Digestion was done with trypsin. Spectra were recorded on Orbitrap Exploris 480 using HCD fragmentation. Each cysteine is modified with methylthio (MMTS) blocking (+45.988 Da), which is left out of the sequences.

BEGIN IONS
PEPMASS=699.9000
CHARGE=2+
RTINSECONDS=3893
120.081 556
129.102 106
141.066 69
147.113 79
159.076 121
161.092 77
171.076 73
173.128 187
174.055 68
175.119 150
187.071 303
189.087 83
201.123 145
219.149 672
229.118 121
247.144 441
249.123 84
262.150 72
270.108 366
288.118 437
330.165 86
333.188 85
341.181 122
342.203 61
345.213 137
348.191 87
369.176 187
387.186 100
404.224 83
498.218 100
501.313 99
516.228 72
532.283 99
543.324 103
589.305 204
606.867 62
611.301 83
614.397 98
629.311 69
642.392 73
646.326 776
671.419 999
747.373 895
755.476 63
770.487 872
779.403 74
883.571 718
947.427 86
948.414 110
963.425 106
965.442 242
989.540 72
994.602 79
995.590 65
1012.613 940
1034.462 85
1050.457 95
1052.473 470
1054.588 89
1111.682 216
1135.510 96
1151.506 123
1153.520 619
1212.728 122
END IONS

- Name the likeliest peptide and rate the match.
  GETVELVGLRPTK
Confidence: 99%

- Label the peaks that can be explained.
  129.102 y1-H2O, 147.113 y1, 159.076 a2, 173.128 internal-TV-CO, 187.071 b2, 201.123 internal-TV, 229.118 internal-VE, 270.108 b3-H2O, 288.118 b3, 330.165 internal-ETV, 342.203 internal-VEL, 345.213 y3, 369.176 b4-H2O, 387.186 b4, 498.218 b5-H2O, 501.313 y4, 516.228 b5, 606.867 y11++, 611.301 b6-H2O, 614.397 y5, 629.311 b6, 671.419 y6, 770.487 y7, 883.571 y8, 994.602 y9-H2O, 995.590 y9-NH3, 1012.613 y9, 1054.588 b10, 1111.682 y10, 1212.728 y11

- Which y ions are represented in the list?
  y1, y3, y4, y5, y6, y7, y8, y9, y10 and y11.

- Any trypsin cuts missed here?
  No.

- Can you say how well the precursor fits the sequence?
  m/z calculated: 699.9012. Resulting error: -1.7 ppm.